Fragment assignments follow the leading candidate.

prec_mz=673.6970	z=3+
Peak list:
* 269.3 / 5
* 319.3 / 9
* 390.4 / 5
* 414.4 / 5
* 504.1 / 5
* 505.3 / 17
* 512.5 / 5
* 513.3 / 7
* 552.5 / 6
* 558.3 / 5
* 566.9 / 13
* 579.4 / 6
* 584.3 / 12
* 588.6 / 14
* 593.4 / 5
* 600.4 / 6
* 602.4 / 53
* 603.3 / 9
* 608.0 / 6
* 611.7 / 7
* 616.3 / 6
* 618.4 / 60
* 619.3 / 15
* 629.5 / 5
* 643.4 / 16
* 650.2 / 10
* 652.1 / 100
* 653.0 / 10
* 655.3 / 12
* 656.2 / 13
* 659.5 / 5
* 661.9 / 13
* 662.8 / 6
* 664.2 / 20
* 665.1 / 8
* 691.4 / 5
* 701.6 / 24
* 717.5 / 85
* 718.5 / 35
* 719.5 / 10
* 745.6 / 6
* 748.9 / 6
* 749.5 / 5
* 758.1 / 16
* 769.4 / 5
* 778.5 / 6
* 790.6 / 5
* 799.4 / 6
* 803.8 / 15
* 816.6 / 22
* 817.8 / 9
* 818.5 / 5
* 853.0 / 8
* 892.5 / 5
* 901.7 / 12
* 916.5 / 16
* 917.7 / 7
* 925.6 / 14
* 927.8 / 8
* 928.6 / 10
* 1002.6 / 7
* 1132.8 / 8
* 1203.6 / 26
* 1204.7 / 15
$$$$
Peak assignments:
* 319.3 = y(3)
* 390.4 = y(4)
* 505.3 = y(5)
* 618.4 = y(6)
* 717.5 = y(7)
* 816.6 = y(8)
* 1002.6 = y(10)
* 552.5 = y(11)²⁺
* 803.8 = y(16)²⁺
* 853.0 = y(17)²⁺
* 414.4 = b(5)
* 513.3 = b(6)
* 584.3 = b(7)
* 769.4 = b(9)
* 916.5 = b(10)
* 1132.8 = b(12)
* 566.9 = b(12)²⁺
* 1203.6 = b(13)
* 602.4 = b(13)²⁺
* 652.1 = b(14)²⁺
* 701.6 = b(15)²⁺
* 758.1 = b(16)²⁺
* 901.7 = b(19)²⁺
* 600.4 = y(6)-H2O
* 593.4 = b(13)-H2O²⁺
* 619.3 = y(6) isotope
* 817.8 = y(8) isotope
* 917.7 = b(10) isotope
* 1204.7 = b(13) isotope
Best match: VAGSVVANAFTDAVVIDATAK
Match probability: 0.99
Lower-ranked matches: n/a
Modifications: none | Theoretical neutral mass: 2018.0684 Da | Precursor mass error: +0.4 ppm | Cleavages seen: 15 of 20

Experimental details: The study covers Bathymodiolus thermophilus and Bathymodiolus azoricus. Sample details: material: gill tissue. Peptides were generated by digestion with trypsin. Fragment m/z values are accurate only to about 0.5.